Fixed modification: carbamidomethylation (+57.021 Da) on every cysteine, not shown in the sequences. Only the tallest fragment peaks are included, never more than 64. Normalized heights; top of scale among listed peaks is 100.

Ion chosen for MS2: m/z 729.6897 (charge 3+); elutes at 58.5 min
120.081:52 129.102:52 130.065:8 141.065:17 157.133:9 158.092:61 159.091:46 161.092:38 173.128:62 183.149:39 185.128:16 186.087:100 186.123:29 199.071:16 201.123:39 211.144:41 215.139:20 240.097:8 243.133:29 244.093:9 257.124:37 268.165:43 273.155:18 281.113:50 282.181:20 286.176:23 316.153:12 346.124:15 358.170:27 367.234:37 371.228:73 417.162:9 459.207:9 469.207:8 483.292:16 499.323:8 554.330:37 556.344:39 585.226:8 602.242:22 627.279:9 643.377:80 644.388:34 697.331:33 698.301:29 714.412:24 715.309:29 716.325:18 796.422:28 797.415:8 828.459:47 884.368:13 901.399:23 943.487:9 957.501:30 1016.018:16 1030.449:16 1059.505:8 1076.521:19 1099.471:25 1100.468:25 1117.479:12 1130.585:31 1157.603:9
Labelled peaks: y2 161.092, y4 371.228, y5 499.323, y6 556.344, y7 643.377, y8 714.412, y9 828.459, y10 957.501, y12 1157.603, b2 186.087, b3 257.124, b4 358.170, b6 602.242, b8 901.399, b9 1030.449, b10 1117.479, b3-NH3 240.097, b5-H2O 469.207, b7-NH3 698.301, b8-NH3 884.368, b10-H2O 1099.471, a2 158.092, int. IA-CO 157.133, int. SL-CO 173.128, int. PI-CO 183.149, int. IA 185.128, int. GK 186.123, int. SL 201.123, int. PI 211.144, int. LE-CO 215.139, int. LE 243.133, int. EN 244.093, int. SGK 273.155, int. PIA 282.181, int. TED 346.124, int. ATED 417.162, int. TEDL 459.207, imm W 159.091, b10-H2O isotope 1100.468
Suggested sequence: NAATEDLWESLENASGKPIAA (prob. 0.99)
Chemical formula: C94H147N25O35 | Mass error: -0.9 ppm | Explained intensity: 66% | Backbone bonds with an ion: 15 of 20 | Protein's organism: Homo sapiens | Stretches of unproven order: N1-A2, E5-D6, L7-W8, P18-I19

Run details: Source species: Homo sapiens. Note that fragmentation was by HCD.